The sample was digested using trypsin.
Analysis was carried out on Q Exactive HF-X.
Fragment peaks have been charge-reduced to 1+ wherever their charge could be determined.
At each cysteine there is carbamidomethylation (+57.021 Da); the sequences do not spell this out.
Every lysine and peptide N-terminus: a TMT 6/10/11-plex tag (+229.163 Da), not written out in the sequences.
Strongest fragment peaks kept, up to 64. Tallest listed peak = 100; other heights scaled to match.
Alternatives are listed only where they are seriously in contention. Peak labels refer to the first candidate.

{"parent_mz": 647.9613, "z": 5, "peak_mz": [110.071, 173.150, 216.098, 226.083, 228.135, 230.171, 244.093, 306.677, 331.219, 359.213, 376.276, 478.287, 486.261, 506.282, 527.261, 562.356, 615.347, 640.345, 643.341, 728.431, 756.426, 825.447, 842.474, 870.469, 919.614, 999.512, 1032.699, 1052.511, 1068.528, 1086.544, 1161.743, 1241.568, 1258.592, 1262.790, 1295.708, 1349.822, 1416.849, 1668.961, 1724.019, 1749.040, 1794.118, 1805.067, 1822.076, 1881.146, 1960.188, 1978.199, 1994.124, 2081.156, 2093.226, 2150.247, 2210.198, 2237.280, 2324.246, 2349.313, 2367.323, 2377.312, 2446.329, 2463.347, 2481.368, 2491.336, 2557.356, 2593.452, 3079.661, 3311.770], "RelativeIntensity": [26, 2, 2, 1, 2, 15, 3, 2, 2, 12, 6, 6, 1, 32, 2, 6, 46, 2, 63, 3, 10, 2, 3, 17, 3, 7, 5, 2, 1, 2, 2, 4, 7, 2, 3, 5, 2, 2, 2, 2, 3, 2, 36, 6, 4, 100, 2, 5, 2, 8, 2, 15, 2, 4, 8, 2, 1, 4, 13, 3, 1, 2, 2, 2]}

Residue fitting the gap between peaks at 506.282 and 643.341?
The peaks are 137.059 apart, matching histidine (H) with residue mass 137.059.

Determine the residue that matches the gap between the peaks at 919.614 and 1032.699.
The difference is 113.085, which corresponds to leucine or isoleucine (L/I), residue mass 113.084.

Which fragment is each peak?
y1	376.276
y2	562.356
y3	919.614
y4	1032.699
y5	1161.743
y6	1262.790
y7	1349.822
y9	1794.118
y10	1881.146
y11	1978.199
y12	2093.226
y13	2150.247
y14	2237.280
y17	2593.452
b1	359.213
b2	506.282
b3	643.341
b4	756.426
b5	870.469
b6	999.512
b7	1086.544
b9	1258.592
y11-18	1960.188
y15-17	2349.313
y16-17	2463.347
b7-18	1068.528
b9-17	1241.568
a1	331.219
a2	478.287
a3	615.347
a4	728.431
a5	842.474
internal NE-28	216.098
internal NE-18	226.083
internal LN	228.135
internal NE	244.093
H immonium	110.071
intact tag	230.171

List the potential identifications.
1. EFHLNESGDPSSKSTEIKWK, high